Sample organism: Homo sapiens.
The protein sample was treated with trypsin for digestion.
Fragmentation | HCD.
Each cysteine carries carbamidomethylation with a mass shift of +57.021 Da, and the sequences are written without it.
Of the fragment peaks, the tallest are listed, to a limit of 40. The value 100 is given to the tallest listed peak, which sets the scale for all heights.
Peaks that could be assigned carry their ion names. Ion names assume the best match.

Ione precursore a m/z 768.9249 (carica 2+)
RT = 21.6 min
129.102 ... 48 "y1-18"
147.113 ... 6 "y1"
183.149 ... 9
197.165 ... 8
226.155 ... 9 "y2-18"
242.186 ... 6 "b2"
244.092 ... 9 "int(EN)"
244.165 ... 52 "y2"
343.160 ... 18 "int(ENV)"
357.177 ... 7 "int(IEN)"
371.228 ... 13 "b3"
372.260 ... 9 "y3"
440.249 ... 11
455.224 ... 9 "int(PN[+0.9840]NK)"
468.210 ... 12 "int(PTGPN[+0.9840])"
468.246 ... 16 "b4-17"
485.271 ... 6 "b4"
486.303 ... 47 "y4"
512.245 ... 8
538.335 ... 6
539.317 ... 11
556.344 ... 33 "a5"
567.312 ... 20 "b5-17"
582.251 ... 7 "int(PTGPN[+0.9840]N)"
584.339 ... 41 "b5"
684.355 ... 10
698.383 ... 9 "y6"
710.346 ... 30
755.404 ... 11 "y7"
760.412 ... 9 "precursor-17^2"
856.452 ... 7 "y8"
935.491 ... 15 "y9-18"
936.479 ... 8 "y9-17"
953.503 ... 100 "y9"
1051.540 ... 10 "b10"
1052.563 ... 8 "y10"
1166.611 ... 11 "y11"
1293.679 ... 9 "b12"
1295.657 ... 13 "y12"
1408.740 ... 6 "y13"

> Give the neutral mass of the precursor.
M = (m/z − 1.00728) × 2 = 1535.835 Da.

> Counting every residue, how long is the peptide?
Length: 14 residues.

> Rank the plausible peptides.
{"KIENVPTGPN[+0.9840]NKPK": "99%"}

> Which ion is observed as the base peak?
At m/z 953.503: y9, corresponding to the last 9 residues (PTGPNNKPK), charge 1+.

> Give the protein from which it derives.
Peptidyl-prolyl cis-trans isomerase H (PPIH, O43447), residues 153 to 166.

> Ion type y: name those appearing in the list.
y1, y2, y3, y4, y6, y7, y8, y9, y10, y11, y12 and y13.

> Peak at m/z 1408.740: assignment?
m/z 1408.740 represents y13, namely the last 13 residues (IENVPTGPNNKPK), charge 1+.